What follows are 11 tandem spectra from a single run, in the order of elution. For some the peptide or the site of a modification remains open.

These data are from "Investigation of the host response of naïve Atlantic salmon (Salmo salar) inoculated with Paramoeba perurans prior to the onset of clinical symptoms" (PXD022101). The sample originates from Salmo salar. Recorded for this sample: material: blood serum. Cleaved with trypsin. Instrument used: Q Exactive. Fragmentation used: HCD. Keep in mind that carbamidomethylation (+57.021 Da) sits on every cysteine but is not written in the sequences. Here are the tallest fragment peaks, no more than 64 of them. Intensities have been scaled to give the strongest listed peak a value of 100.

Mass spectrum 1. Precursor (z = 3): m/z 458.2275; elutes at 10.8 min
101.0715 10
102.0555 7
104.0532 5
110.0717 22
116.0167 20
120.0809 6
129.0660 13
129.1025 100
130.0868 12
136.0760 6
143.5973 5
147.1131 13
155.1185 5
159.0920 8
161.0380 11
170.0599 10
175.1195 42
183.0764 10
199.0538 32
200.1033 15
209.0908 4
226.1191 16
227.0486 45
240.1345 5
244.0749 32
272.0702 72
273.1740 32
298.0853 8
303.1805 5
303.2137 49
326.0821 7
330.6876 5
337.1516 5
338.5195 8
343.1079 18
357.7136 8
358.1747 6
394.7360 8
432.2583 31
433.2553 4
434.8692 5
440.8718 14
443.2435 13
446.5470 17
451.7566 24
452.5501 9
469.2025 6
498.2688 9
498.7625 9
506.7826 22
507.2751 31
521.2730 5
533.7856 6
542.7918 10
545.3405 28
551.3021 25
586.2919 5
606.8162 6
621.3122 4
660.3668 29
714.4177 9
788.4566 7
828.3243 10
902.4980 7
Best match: CQ[Ammonia-loss]AQNKDLEKR
Chance of being right: 0.70
Close rivals: anything else (confidence 0.30)
Measured neutral mass: 1371.661 Da
Peaks accounted for: b2 272.0702; y2 303.2137; y1 175.1195; a2 244.0749; y4++ 273.1740; y3 432.2583; y8-NH3++ 507.2751; y5 660.3668; y4 545.3405; y9++ 551.3021; y7++ 451.7566; y8-H2O++ 506.7826; b3 343.1079; int AQ 200.1033; y7-NH3++ 443.2435; y9-NH3++ 542.7918; int Q[Ammonia-loss]A 183.0764; imm. Q 101.0715; b7 828.3243; prec-NH3+++ 452.5501; y6++ 394.7360; y7 902.4980; y6 788.4566; b3-NH3 326.0821; imm. E 102.0555; y10++ 606.8162; int NKD 358.1747; y5++ 330.6876; y2-NH3++ 143.5973

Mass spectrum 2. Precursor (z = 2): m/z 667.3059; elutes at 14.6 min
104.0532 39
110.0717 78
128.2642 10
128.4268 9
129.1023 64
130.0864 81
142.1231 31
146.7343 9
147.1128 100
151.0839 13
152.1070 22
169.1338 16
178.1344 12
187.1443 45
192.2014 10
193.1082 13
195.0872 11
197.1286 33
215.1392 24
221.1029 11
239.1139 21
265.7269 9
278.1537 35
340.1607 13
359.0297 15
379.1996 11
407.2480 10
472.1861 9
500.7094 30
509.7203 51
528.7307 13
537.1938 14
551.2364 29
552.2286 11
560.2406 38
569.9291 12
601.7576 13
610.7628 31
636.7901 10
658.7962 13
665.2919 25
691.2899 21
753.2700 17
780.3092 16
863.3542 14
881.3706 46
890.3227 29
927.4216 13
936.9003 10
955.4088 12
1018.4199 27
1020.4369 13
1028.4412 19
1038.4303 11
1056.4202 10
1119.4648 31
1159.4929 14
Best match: LTTHTDTYTMK + a sodium ion in place of a proton (+21.982 Da) (site open)
Chance of being right: 0.90
Measured neutral mass: 1332.597 Da
Peaks accounted for: y1 147.1128; y1-NH3 130.0864; imm. H 110.0717; y1-H2O 129.1023; y8++ 509.7203; y7 881.3706; a2 187.1443; imm. M 104.0532; y9++ 560.2406; y2 278.1537; b2-H2O 197.1286; y10++ 610.7628; y9 1119.4648; y8-H2O++ 500.7094; y9-H2O++ 551.2364; y8 1018.4199; b2 215.1392; b6 691.2899; int TH 239.1139; y6 780.3092; y7-H2O 863.3542; y10-H2O++ 601.7576; prec-NH3++ 658.7962; b9++ 528.7307; int TTH 340.1607; b8 955.4088; int TH-H2O 221.1029; b9-H2O 1038.4303; y3 379.1996

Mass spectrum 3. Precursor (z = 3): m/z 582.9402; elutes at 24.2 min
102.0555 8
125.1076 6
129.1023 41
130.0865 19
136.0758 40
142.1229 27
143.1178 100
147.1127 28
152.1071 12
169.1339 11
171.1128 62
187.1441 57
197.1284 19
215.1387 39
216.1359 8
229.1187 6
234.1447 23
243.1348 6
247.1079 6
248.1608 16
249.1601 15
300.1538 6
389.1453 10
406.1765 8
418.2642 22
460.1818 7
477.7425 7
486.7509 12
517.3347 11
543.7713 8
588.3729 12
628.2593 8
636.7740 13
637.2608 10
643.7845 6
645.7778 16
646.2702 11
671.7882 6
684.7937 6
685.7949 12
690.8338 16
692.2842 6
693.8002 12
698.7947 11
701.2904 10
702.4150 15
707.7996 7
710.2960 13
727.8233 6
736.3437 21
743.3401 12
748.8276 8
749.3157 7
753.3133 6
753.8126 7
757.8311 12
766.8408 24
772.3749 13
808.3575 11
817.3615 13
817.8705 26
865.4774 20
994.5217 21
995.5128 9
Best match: LTLEAEGSSASSAATVSK plus a calcium ion in place of two protons (+37.947 Da), site not determined
Chance of being right: 0.40
Close rivals: anything else (confidence 0.60)
Measured neutral mass: 1745.799 Da
Peaks accounted for: a2 187.1441; y1-H2O 129.1023; b2 215.1387; y1 147.1127; y16++ 766.8408; y2 234.1447; b2-H2O 197.1284; y1-NH3 130.0865; y14++ 645.7778; y14-H2O++ 636.7740; y17++ 817.3615; y15++ 710.2960; y16-H2O++ 757.8311; y17-H2O++ 808.3575; y15-H2O++ 701.2904; y14-NH3++ 637.2608; y2-H2O 216.1359; imm. E 102.0555

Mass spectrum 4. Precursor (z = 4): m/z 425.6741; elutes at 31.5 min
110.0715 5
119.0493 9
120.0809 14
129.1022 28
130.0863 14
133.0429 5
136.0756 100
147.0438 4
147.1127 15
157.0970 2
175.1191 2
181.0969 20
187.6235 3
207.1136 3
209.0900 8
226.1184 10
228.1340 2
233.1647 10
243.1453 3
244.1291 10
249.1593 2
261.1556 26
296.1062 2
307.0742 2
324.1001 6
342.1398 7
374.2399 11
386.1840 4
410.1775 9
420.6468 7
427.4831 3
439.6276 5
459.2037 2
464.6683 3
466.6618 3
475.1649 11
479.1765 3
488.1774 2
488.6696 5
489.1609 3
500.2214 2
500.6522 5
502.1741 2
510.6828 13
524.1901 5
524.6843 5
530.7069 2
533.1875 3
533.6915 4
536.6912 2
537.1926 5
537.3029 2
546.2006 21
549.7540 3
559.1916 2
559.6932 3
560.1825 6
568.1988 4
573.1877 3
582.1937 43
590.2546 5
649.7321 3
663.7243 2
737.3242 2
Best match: YCPTTCGVADYLNK with a calcium ion in place of two protons (+37.947 Da); the site is not settled
Chance of being right: 0.40
Close rivals: anything else (confidence 0.60)
Measured neutral mass: 1698.667 Da
Peaks accounted for: imm. Y 136.0756; y1-H2O 129.1022; y2 261.1556; y1 147.1127; y1-NH3 130.0863; y3 374.2399; y2-NH3 244.1291; b2 324.1001; imm. C(cam) 133.0429; y3++ 187.6235; y2-H2O 243.1453; y4 537.3029; y8++ 459.2037; a2 296.1062; int GVA 228.1340; y9-NH3++ 530.7069

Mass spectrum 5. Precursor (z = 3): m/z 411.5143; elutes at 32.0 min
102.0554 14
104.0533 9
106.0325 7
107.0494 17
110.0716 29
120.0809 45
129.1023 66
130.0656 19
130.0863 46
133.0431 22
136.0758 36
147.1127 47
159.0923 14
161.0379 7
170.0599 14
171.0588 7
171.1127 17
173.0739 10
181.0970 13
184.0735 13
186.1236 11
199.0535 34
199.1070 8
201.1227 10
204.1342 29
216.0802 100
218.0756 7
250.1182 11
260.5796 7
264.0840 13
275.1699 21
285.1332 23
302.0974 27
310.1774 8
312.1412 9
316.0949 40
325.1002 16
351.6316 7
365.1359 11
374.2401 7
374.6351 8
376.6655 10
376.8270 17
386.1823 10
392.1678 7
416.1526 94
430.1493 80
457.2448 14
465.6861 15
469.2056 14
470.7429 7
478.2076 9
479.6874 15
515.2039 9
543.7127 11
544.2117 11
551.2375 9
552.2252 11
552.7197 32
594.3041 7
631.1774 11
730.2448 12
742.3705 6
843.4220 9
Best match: NYWEVEVAGK with a calcium ion in place of two protons (+37.947 Da) (unlocalised)
Chance of being right: 0.90
Source protein: Leucine-rich repeat-containing protein DDB_G0290503 isoform X1 (LOC106569441, A0ABM3CUI0) | Location: 2194-2203 | Protein's organism: Salmo salar | Measured neutral mass: 1231.521 Da
Peaks accounted for: y1-H2O 129.1023; y1 147.1127; y1-NH3 130.0863; imm. Y 136.0758; y2 204.1342; y3 275.1699; imm. W 159.0923; y8-H2O++ 469.2056; imm. E 102.0554; b5 730.2448; y2-H2O 186.1236; a2 250.1182; b4 631.1774; y7-NH3++ 376.6655; y9-NH3++ 551.2375; y8++ 478.2076; y4 374.2401

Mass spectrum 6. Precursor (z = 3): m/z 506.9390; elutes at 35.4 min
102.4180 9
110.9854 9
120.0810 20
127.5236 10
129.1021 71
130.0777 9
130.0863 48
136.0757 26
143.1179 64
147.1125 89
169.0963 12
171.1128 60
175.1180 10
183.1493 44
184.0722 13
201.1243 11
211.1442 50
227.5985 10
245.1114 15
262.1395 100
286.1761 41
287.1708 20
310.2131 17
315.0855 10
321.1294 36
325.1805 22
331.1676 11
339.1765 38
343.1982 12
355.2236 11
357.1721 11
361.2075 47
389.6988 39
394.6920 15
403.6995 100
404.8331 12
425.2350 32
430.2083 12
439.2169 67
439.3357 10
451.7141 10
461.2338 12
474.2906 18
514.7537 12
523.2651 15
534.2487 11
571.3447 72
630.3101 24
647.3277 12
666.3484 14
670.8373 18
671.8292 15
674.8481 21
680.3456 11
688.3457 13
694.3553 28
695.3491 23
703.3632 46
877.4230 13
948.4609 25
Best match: IGSGLVQEAAPLVDK + a sodium ion in place of a proton (+21.982 Da) (site open)
Chance of being right: 0.90
Measured neutral mass: 1517.795 Da
Peaks accounted for: y2 262.1395; y1 147.1125; y5 571.3447; y1-H2O 129.1021; a2 143.1179; b2 171.1128; int PL 211.1442; y1-NH3 130.0863; y3 361.2075; y14++ 703.3632; int PL-CO 183.1493; y5++ 286.1761; y14-H2O++ 694.3553; y4 474.2906; int PLV 310.2131; y2-NH3 245.1114; y13-NH3++ 666.3484; y3-H2O 343.1982; int AP 169.0963

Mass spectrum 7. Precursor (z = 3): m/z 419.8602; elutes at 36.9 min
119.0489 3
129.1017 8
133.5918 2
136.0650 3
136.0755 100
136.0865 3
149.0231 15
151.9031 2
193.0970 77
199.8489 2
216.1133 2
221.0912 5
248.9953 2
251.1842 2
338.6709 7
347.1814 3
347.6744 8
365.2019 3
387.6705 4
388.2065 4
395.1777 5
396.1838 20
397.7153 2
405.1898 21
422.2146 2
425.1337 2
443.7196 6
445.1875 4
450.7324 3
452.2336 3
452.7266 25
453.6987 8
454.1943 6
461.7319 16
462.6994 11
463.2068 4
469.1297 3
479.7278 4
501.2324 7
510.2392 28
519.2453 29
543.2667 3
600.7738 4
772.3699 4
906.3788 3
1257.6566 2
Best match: GYLDKVLPAED, carrying a calcium ion in place of two protons (+37.947 Da) at an undetermined site
Chance of being right: 0.90
Source protein: Apolipoprotein A-II (LOC106605687, A0A1S3RYP1) | Location: 175-185 | Protein's organism: Salmo salar | Measured neutral mass: 1256.559 Da
Peaks accounted for: imm. Y 136.0755; a2 193.0970; y9++ 519.2453; y9-H2O++ 510.2392; y7++ 405.1898; y7-H2O++ 396.1838; y8++ 462.6994; y8-H2O++ 453.6987; y8-NH3++ 454.1943; b2 221.0912; y10++ 600.7738; y4 469.1297; y8-H2O 906.3788

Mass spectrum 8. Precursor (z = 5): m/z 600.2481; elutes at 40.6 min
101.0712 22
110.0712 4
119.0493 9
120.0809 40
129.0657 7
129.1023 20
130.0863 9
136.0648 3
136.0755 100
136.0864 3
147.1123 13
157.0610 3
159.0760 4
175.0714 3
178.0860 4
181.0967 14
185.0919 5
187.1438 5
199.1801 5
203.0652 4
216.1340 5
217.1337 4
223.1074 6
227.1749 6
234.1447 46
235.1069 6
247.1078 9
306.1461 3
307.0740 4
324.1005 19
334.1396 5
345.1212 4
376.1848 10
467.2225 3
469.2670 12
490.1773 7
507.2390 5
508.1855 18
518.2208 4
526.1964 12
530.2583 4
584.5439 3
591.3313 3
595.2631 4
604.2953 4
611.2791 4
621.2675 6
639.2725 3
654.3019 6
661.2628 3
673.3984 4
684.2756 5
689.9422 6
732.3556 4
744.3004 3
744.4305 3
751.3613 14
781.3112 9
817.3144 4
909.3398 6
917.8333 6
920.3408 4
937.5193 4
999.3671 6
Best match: YCTTLQYSDASSHDTAPYFPFTGDSK plus a calcium ion in place of two protons (+37.947 Da), site not determined
Chance of being right: 0.40
Close rivals: anything else (confidence 0.60)
Measured neutral mass: 2996.204 Da
Peaks accounted for: imm. Y 136.0755; y2 234.1447; imm. F 120.0809; imm. Q 101.0712; y1-H2O 129.1023; b2 324.1005; b4-H2O 508.1855; y7 751.3613; y1 147.1123; b4 526.1964; y7++ 376.1848; y1-NH3 130.0863; y6 654.3019; y19+++ 689.9422; b5-H2O 621.2675; y5 507.2390; y2-H2O 216.1340; int DS 203.0652; imm. H 110.0712; int AS 159.0760; b16++ 920.3408; int PFTGD 518.2208; y20+++ 744.3004; int FTG 306.1461; b5 639.2725; int SS-H2O 157.0610; int SS 175.0714

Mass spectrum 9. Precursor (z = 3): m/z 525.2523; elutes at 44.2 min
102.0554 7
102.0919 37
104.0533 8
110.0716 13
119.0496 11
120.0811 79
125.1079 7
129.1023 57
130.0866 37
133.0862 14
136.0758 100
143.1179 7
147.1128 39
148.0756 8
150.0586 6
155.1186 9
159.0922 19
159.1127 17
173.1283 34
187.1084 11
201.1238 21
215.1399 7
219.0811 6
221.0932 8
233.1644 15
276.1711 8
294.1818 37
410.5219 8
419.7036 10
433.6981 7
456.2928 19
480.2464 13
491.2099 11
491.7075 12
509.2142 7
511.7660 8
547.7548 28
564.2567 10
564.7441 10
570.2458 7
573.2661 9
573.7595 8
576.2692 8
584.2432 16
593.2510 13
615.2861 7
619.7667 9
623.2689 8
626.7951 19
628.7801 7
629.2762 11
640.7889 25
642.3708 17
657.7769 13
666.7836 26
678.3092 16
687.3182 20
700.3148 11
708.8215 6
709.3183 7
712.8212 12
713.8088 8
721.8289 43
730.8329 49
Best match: LSVEALNTLDGEFK + a calcium ion in place of two protons (+37.947 Da) (site open)
Chance of being right: 0.40
Close rivals: anything else (confidence 0.60)
Measured neutral mass: 1572.735 Da
Peaks accounted for: imm. F 120.0811; y1-H2O 129.1023; y13++ 730.8329; y13-H2O++ 721.8289; y1 147.1128; y2 294.1818; y1-NH3 130.0866; a2 173.1283; b2 201.1238; y12++ 687.3182; y12-H2O++ 678.3092; y4 480.2464; y11-NH3++ 629.2762; y10-H2O++ 564.2567; y10-NH3++ 564.7441; y10++ 573.2661; y2-H2O 276.1711; y11-H2O++ 628.7801; imm. E 102.0554

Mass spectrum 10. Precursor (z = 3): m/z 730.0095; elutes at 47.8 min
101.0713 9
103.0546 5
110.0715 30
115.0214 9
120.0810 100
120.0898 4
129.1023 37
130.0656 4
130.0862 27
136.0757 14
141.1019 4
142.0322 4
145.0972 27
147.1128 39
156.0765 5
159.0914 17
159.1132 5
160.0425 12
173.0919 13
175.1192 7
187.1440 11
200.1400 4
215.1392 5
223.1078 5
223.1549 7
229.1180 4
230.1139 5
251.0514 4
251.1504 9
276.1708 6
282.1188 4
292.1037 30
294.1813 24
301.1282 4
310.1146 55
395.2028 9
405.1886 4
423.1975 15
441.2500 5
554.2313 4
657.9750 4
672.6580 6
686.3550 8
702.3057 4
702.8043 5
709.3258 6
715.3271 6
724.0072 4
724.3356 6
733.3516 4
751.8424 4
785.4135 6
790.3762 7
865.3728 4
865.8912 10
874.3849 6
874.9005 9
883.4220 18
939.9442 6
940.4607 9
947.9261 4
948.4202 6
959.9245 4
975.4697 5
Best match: not identified
Measured neutral mass: 2187.007 Da

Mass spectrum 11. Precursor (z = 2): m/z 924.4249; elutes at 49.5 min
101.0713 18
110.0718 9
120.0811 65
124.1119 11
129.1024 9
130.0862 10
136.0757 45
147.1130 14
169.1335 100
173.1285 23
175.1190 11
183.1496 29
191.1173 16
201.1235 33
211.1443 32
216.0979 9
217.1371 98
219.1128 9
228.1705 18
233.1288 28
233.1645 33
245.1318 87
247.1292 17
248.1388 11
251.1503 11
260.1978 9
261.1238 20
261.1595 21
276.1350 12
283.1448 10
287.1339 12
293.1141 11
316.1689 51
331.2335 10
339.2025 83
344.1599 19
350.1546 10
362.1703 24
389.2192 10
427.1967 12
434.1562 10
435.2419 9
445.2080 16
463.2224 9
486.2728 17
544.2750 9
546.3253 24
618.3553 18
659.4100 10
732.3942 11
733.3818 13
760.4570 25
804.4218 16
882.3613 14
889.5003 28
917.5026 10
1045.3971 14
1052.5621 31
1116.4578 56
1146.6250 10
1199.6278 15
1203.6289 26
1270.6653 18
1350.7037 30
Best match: HLGDDTQDYAPLQFLD
Chance of being right: 0.45
Close rivals: anything else (confidence 0.55)
Measured neutral mass: 1846.835 Da
Peaks accounted for: imm. F 120.0811; b10 1116.4578; imm. Y 136.0757; imm. Q 101.0713; y2 247.1292; b8 882.3613; y6 732.3942; b2 251.1503; imm. H 110.0718